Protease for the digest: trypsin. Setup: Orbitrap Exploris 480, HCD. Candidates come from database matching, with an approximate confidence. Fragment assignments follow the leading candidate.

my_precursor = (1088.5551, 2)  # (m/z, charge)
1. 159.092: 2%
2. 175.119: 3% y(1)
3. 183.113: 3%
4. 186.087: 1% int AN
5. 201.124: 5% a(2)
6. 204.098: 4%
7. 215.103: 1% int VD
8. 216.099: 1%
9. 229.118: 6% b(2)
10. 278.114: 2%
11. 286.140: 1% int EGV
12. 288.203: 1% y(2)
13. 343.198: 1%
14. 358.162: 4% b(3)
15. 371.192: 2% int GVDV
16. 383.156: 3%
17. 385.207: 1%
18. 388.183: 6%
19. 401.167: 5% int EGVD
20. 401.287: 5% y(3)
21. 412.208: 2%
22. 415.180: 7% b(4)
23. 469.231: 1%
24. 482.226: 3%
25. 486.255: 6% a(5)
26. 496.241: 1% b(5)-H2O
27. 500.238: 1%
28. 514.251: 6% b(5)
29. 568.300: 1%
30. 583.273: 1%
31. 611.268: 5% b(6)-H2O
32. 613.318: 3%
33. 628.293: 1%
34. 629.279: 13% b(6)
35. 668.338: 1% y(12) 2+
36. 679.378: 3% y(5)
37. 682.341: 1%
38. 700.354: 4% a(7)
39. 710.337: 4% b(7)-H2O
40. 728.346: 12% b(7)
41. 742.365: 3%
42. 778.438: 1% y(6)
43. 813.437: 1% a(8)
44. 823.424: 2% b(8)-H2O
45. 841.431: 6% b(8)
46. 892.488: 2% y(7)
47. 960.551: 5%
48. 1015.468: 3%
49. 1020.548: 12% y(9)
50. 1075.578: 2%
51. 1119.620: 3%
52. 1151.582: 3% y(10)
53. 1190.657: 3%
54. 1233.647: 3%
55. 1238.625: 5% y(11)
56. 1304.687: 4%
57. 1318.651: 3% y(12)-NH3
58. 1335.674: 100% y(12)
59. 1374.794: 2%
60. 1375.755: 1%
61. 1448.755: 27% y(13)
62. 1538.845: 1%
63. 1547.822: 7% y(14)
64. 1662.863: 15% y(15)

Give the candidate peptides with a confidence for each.
N[Deamidated]LEGVDVLPSMGANVYDILR (high, 99%)

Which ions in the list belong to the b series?
b2, b3, b4, b5, b6, b7 and b8.